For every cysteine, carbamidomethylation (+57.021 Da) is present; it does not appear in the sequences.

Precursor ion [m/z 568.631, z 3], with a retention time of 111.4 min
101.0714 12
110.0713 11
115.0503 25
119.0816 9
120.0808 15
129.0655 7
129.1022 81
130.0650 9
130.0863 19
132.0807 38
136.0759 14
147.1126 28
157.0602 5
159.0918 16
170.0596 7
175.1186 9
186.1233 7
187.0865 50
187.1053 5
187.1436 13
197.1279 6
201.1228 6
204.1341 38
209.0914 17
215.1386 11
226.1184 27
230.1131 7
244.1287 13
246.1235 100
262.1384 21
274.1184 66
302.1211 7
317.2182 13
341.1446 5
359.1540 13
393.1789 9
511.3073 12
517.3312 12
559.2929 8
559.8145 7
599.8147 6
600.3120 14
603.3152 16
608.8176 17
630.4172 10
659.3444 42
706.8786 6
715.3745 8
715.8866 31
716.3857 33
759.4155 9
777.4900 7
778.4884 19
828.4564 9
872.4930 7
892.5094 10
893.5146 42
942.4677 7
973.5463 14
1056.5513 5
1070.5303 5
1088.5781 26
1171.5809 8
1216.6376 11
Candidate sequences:
- SWLTQDTLRPLMDK: 0.99
Mods: none; Bond coverage: 12 of 13; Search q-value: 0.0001; Source protein: Exocyst complex component 3-like protein 4 (Exoc3l4, Q6DIA2); Protein positions: 539-552; Organism: Mus musculus; Order not shown by the fragments: S1-W2
Fragment assignments: 101.0714 imm(Q), 129.1022 y1-H2O, 130.0863 y1-NH3, 147.1126 y1, 159.0918 imm(W), 187.1436 int(LT-CO), 197.1279 int(LT-H2O), 215.1386 int(LT), 230.1131 int(TQ), 244.1287 y2-H2O, 246.1235 a2, 262.1384 y2, 274.1184 b2, 393.1789 y3, 599.8147 b10 2+, 600.3120 y10-NH3 2+, 603.3152 y5, 608.8176 y10 2+, 659.3444 y11 2+, 706.8786 y12-H2O 2+, 715.8866 y12 2+, 716.3857 y12 2+ isotope, 759.4155 y6, 872.4930 y7, 973.5463 y8, 1088.5781 y9, 1216.6376 y10
Another precursor seems to contribute: DKDFLSLIGK/2 at m/z 568.32, with 204.1341 y2, 317.2182 y3, 359.1540 b3, 517.3312 y5, 630.4172 y6, 777.4900 y7, 892.5094 y8

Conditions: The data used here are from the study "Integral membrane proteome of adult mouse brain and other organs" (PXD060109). Sample organism: Mus musculus. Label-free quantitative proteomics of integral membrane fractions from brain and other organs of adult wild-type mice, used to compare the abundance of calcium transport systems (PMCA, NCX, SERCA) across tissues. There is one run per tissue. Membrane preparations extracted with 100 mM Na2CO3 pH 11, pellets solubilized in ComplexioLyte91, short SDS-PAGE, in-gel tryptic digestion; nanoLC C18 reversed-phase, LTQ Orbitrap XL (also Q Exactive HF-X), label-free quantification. Recorded for this sample: genotype: wild type; material: intestine; extract: integral membrane fraction (carbonate-extracted); time: adult. For digestion, trypsin was used.